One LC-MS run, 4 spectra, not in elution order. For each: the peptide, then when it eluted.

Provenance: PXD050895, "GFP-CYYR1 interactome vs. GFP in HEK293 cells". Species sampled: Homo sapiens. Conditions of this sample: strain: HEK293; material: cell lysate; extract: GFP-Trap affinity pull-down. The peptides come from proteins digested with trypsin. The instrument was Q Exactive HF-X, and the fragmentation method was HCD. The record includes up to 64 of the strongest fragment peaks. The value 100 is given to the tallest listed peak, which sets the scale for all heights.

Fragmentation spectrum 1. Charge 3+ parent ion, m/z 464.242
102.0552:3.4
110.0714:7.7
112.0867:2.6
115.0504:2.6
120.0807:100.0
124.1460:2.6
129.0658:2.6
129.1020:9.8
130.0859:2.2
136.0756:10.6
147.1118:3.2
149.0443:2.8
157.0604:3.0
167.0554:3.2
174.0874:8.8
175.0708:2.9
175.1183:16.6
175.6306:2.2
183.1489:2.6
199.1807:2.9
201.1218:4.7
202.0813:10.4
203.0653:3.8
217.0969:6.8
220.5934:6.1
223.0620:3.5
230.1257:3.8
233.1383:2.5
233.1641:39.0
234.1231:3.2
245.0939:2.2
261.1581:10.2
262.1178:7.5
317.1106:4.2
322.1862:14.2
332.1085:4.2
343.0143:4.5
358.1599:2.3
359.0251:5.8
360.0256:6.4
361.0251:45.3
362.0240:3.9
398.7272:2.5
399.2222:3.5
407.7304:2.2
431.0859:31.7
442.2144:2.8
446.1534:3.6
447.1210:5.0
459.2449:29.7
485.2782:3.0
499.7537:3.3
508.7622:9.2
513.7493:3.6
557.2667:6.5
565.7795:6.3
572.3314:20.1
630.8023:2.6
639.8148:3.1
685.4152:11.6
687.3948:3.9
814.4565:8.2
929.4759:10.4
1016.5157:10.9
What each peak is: y1 +R 175.12 | y2 +F 322.19 | y3 +H 459.24 | y3++ 230.13 | y4 +I 572.33 | y5 +L 685.42 | y6 +E 814.46 | y6++ 407.73 | y7 +D 929.48 | y8 +S 1016.52 | y8++ 508.76 | y9++ +N 565.78 | b2 +IF 261.16 | y3-NH3 442.21 | y6-H2O++ 398.73 | y6-NH3++ 399.22 | y8-H2O++ 499.75 | y9-NH3++ 557.27 | y10-NH3++ 630.80 | a2 233.16 | internal-NS-CO 174.09 | internal-SD-CO 175.07 | internal-NS 202.08 | internal-SD 203.07 | internal-FN-CO 234.12 | internal-FN 262.12 | internal-NSD 317.11 | internal-SDE 332.11 | internal-DEL 358.16 | internal-NSDE 446.15 | imm E 102.06 | imm H 110.07 | imm R-NH3 112.09 | imm F 120.08
Proposed sequence: IFNSDELIHFR - 99%
Eluted at 62.5 min

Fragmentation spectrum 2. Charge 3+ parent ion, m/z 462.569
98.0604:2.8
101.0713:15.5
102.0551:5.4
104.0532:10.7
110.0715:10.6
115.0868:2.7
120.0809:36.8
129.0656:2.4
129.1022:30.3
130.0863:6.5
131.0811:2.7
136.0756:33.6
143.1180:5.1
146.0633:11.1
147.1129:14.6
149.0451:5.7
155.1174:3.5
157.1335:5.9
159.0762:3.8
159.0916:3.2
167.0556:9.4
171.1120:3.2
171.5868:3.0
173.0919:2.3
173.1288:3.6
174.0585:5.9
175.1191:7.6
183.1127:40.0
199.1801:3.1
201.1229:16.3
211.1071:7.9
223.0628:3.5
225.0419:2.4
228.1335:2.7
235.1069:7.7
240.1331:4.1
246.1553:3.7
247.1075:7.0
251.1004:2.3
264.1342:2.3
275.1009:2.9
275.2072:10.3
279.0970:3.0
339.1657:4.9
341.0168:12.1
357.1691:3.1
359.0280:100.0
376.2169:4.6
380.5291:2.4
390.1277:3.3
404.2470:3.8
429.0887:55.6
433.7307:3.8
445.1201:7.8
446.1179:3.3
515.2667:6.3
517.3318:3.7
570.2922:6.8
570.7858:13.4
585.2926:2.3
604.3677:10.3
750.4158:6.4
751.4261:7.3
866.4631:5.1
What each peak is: y1 +K 147.11 | y2 +K 275.21 | y3 +E 404.25 | y4 +L 517.33 | y5 +S 604.37 | y6 +F 751.43 | y6++ 376.22 | y7 +D 866.46 | y7++ 433.73 | y8++ +Y 515.27 | y1-H2O 129.10 | y1-NH3 130.09 | y9-H2O++ 570.29 | y9-NH3++ 570.79 | b2-H2O 211.11 | b3-H2O 339.17 | a1 102.06 | a2 201.12 | imm Q 101.07 | imm F 120.08 | imm Y 136.08
Proposed sequence: EVQYDFSLEKK - 99%
Eluted at 44.4 min

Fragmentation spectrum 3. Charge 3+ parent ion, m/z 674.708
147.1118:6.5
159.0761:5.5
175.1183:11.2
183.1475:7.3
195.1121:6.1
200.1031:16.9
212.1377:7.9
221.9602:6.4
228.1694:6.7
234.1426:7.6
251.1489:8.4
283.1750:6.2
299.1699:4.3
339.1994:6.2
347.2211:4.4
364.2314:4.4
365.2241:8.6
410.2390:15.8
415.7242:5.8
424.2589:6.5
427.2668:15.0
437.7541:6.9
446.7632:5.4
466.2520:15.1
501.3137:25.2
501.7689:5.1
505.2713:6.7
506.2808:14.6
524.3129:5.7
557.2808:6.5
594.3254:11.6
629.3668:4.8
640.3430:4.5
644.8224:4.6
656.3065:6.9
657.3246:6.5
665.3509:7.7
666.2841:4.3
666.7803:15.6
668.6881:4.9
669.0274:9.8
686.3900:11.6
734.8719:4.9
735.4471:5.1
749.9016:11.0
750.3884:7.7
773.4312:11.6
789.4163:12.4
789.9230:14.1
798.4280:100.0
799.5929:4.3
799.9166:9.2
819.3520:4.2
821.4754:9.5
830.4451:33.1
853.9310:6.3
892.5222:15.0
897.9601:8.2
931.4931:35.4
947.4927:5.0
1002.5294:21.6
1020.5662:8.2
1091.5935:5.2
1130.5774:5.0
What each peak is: y1 +K 147.11 | y4 +PTR 501.31 | y5 +Q 629.37 | y6 +G 686.39 | y7 +S 773.43 | y8 +G 830.45 | y8++ 415.72 | y9 +T 931.49 | y9++ 466.25 | y10 +A 1002.53 | y10++ 501.77 | y11 +Q 1130.58 | y13++ +SA 644.82 | y15++ +PL 749.90 | y16++ +P 798.43 | y18++ +AQ 897.96 | y19++ +V 947.49 | b2 +KV 228.17 | b4 +AQ 427.27 | b5 +P 524.31 | b8 +PLS 821.48 | b9 +A 892.52 | b9++ 446.76 | b10 +Q 1020.57 | b11 +A 1091.59 | y11-NH3++ 557.28 | y16-H2O++ 789.42 | y16-NH3++ 789.92 | y17-NH3++ 853.93 | b4-NH3 410.24 | b9-H2O++ 437.75 | precursor-H2O+++ 668.69 | precursor-NH3+++ 669.03 | internal-SA 159.08 | internal-PP 195.11 | internal-AQ 200.10 | internal-VAQ 299.17 | internal-PPLSAQ 594.33
Proposed sequence: KVAQPPLSAQATGSGQPTRK - 99%
Eluted at 24.8 min

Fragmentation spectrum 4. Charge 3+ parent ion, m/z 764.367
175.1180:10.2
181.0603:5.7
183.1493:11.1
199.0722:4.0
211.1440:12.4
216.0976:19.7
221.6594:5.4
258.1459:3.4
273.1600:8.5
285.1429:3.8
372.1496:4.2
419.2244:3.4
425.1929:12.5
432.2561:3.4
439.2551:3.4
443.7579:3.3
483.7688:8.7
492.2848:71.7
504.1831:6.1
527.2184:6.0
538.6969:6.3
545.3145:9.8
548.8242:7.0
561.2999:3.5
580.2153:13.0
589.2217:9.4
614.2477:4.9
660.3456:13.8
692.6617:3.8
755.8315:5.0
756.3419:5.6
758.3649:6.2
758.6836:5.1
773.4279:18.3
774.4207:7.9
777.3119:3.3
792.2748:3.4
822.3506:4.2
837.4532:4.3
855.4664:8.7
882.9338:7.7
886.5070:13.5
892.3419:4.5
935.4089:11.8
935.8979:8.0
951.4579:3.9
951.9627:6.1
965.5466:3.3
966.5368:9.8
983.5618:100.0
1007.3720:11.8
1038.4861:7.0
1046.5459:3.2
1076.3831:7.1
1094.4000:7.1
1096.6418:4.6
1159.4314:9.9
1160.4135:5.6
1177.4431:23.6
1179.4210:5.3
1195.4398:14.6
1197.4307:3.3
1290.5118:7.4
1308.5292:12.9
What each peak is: y4 545.31 | y4++ 273.16 | y5 +D 660.35 | y6 +I 773.43 | y7 +L 886.51 | y7++ 443.76 | y8 +P 983.56 | y8++ 492.28 | y9 +L 1096.64 | y9++ 548.82 | y15++ 882.93 | y16++ +H 951.46 | y18++ +SS 1038.49 | b2 +SQ 216.10 | b5 +SSH 527.22 | b6 +S 614.25 | b7 +Y 777.31 | b8 +D 892.34 | b9 +D 1007.37 | b9++ 504.18 | b10 +S 1094.40 | b11 +T 1195.44 | b12 +L 1308.53 | y2-NH3 258.15 | y8-H2O 965.55 | y8-NH3 966.54 | y8-NH3++ 483.77 | b2-NH3 199.07 | b4-H2O 372.15 | b10-H2O 1076.38 | b10-H2O++ 538.70 | b11-H2O 1177.44 | b11-H2O++ 589.22 | b12-H2O 1290.51 | precursor-H2O+++ 758.36 | precursor-NH3+++ 758.68 | internal-LP-CO 183.15 | internal-LP 211.14 | internal-PLID 439.26 | y16++ iso1 951.96
Proposed sequence: SQSSHSYDDSTLPLIDRNQK - 99%
Eluted at 40.5 min